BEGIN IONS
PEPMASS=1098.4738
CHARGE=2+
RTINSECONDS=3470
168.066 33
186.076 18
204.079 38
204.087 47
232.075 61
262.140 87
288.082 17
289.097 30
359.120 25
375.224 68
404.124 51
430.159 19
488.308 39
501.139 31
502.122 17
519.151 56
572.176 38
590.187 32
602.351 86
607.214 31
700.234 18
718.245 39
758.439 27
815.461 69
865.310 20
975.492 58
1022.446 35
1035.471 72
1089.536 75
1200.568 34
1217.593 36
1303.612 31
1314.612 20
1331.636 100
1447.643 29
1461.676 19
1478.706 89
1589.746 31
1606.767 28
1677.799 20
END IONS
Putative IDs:
1) C[Carbamidomethyl]AGDDAQFNQNC[Carbamidomethyl]GGVNLLDK (prob. 99%)
Modified residues: carbamidomethylation on C1 and carbamidomethylation on C12; Molecular formula: C88H138N28O34S2; Theoretical neutral mass: 2194.9372 Da; Error: -1.9 ppm; Share of listed intensity explained: 81%; Cleavages seen: 16 of 19; From protein: Wntless-like transmembrane domain-containing protein (EHI_025100, A0A8U0WPY7); Taxon: Entamoeba histolytica; Precursor neutral mass: 2194.933 Da; Order not fixed by the main ion series: C1-A2, G14-V15, D19-K20
Peak annotations:
262.140	y2+
375.224	y3+
488.308	y4+
602.351	y5+
758.439	y7+
815.461	y8+
975.492	y9+
1089.536	y10+
1217.593	y11+
1331.636	y12+
1478.706	y13+
1606.767	y14+
1677.799	y15+
232.075	b2+
289.097	b3+
404.124	b4+
519.151	b5+
590.187	b6+
718.245	b7+
865.310	b8+
1200.568	y11-NH3+
1314.612	y12-NH3+
1461.676	y13-NH3+
1589.746	y14-NH3+
501.139	b5-H2O+
572.176	b6-H2O+
700.234	b7-H2O+
204.079	a2+
288.082	internal GDD
359.120	internal AGDD
430.159	internal DDAQ

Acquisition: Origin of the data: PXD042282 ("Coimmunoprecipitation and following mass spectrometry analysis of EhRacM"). The biological material was derived from Entamoeba histolytica HM-1:IMSS. Conditions of this sample: strain: HM-1:IMSS; material: trophozoites; genotype: empty vector (pEhEx-HA mock); treatment: DSP crosslinking; medium: BIS medium; extract: anti-HA co-immunoprecipitation eluate. Protein digestion was performed with trypsin. What were the spectra measured on? Orbitrap Fusion Lumos.